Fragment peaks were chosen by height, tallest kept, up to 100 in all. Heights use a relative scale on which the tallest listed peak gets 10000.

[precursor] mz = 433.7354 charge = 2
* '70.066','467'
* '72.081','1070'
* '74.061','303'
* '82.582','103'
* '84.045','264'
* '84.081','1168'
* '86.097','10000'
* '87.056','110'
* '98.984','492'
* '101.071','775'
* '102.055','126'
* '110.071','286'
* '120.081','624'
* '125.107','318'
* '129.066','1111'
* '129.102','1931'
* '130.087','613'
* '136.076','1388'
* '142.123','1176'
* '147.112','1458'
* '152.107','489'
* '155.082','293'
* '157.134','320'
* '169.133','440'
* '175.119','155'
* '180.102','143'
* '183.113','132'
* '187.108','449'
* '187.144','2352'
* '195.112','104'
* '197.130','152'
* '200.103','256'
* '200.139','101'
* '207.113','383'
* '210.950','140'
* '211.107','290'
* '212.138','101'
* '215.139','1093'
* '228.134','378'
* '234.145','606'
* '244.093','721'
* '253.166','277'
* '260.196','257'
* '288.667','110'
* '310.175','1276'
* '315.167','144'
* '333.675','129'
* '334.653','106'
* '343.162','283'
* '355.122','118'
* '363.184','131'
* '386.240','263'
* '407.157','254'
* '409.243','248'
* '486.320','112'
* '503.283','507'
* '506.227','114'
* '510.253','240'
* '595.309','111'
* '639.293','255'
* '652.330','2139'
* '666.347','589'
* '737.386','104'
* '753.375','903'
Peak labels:
m/z 147.11: y1
m/z 310.18: y2
m/z 409.24: y3
m/z 595.31: y5
m/z 652.33: y6
m/z 753.38: y7
m/z 215.14: b2
m/z 129.10: y1-H2O
m/z 130.09: y1-NH3
m/z 197.13: b2-H2O
m/z 187.14: a2
m/z 244.09: int GGE
m/z 343.16: int GGEV
m/z 72.08: immonium V
m/z 74.06: immonium T
m/z 84.05: immonium E-H2O
m/z 84.08: immonium K-NH3
m/z 86.10: immonium L/I
m/z 102.06: immonium E
m/z 136.08: immonium Y
Proposed peptide: LTGGEVYK
P(correct): 0.99
PTMs: none; Molecular formula: C39H63N9O13; Precursor error: +2.0 ppm; Intensity explained: 66%; Cleavages seen: 6 of 7; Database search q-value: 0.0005; Measured neutral mass: 865.456 Da; Residues whose order the peaks leave open: G4-E5

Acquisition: The sample analysed here came from Nasonia vitripennis. Enzymatic digestion was performed using trypsin. Data were collected on Q Exactive HF.